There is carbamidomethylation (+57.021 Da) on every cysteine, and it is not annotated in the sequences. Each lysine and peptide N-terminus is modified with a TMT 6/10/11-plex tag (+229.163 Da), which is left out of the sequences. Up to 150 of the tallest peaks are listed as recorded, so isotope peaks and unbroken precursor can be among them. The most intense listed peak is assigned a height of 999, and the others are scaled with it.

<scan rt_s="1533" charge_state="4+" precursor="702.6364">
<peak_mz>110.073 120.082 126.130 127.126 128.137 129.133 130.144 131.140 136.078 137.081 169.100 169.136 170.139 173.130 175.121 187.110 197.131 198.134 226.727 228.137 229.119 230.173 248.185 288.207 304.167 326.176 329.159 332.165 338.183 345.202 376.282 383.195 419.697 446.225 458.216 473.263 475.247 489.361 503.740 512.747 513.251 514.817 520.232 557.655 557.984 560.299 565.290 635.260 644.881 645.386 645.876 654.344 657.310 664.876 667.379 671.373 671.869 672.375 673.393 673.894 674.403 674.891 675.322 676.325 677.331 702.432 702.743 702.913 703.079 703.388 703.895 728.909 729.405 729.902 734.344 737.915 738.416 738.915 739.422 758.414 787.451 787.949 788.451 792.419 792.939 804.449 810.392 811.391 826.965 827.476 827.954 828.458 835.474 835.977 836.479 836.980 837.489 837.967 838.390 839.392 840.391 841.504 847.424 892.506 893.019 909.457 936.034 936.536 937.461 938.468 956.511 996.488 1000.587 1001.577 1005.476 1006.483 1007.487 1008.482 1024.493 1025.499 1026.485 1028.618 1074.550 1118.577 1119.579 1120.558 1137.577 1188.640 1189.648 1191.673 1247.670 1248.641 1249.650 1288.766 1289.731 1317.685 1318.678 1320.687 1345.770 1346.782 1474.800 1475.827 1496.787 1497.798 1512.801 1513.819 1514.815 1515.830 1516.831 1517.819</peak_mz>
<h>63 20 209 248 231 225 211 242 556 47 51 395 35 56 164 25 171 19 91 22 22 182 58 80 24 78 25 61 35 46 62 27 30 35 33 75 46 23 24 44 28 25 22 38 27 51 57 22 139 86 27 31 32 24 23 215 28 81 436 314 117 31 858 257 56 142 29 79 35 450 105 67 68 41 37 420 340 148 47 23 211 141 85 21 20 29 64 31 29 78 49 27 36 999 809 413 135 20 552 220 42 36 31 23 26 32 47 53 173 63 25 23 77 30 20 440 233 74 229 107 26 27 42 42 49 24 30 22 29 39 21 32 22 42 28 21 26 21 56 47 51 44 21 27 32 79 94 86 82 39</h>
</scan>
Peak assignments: 175.121 is y1 +R; 338.183 is y2 +Y; 475.247 is y3 +H; 671.373 is y5 +PV; 514.817 is y6²⁺ +K; 1288.766 is y8 +PY; 644.881 is y8²⁺; 1345.770 is y9 +G; 673.393 is y9²⁺; 737.915 is y10²⁺ +E; 787.451 is y11²⁺ +V; 835.977 is y12²⁺ +P; 557.655 is y12³⁺; 936.034 is y14²⁺ +SI; 345.202 is b1 +D; 473.263 is b2 +Q; 560.299 is b3 +S; 675.322 is b4 +D; 838.390 is b5 +Y; 937.461 is b6 +V; 1024.493 is b7 +S; 1137.577 is b8 +I; 458.216 is y3-NH3; 654.344 is y5-NH3; 664.876 is y9-NH3²⁺; 728.909 is y10-H2O²⁺; 729.405 is y10-NH3²⁺; 826.965 is y12-H2O²⁺; 657.310 is b4-H2O; 1006.483 is b7-H2O; 1119.579 is b8-H2O; 1120.558 is b8-NH3; 810.392 is a5; 909.457 is a6; 996.488 is a7; 169.100 is internal VS-H2O; 169.136 is internal PV-CO; 187.110 is internal VS; 197.131 is internal PV; 229.119 is internal VE; 326.176 is internal PVE; 383.195 is internal PVEG; 110.073 is imm. H; 136.078 is imm. Y; 230.173 is whole tag; 126.130 is reporter; 127.126 is reporter; 128.137 is reporter; 129.133 is reporter; 130.144 is reporter; 131.140 is reporter; 137.081 is imm. Y 13C; 170.139 is internal PV-CO 13C; 198.134 is internal PV 13C; 557.984 is y12³⁺ 13C; 645.386 is y8²⁺ 13C; 672.375 is y5 13C; 673.894 is y9²⁺ 13C; 674.403 is y9²⁺ 13C2; 676.325 is b4 13C; 677.331 is b4 13C2; 729.902 is y10-NH3²⁺ 13C; 738.416 is y10²⁺ 13C; 738.915 is y10²⁺ 13C2; 739.422 is y10²⁺ 13C3; 787.949 is y11²⁺ 13C; 788.451 is y11²⁺ 13C2; 811.391 is a5 13C; 836.479 is y12²⁺ 13C; 836.980 is y12²⁺ 13C2; 837.489 is y12²⁺ 13C3; 839.392 is b5 13C; 840.391 is b5 13C2; 936.536 is y14²⁺ 13C; 938.468 is b6 13C; 1007.487 is b7-H2O 13C; 1008.482 is b7-H2O 13C2; 1025.499 is b7 13C; 1026.485 is b7 13C2; 1346.782 is y9 13C
Proposed peptides:
1. DQSDYVSIPVEGPYKPVHYR (confidence 99%)
Mods: only the fixed ones; Monoisotopic mass: 2806.4696 Da; Mass error: +16.7 ppm; Explained intensity: 80%; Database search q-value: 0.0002; Source protein: Adenosylhomocysteinase 2 (SAHH2, Q9LK36); Protein positions: 465-484; Species: Arabidopsis thaliana; Measured neutral mass: 2806.516 Da

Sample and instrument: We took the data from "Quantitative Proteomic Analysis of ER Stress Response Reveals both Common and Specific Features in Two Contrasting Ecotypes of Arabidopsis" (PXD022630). The sample is from Arabidopsis thaliana. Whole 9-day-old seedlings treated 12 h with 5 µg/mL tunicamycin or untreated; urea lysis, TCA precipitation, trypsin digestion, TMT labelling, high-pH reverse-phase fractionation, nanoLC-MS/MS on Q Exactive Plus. Recorded for this sample: material: whole seedlings. The digestion used trypsin. Fragmentation technique: HCD.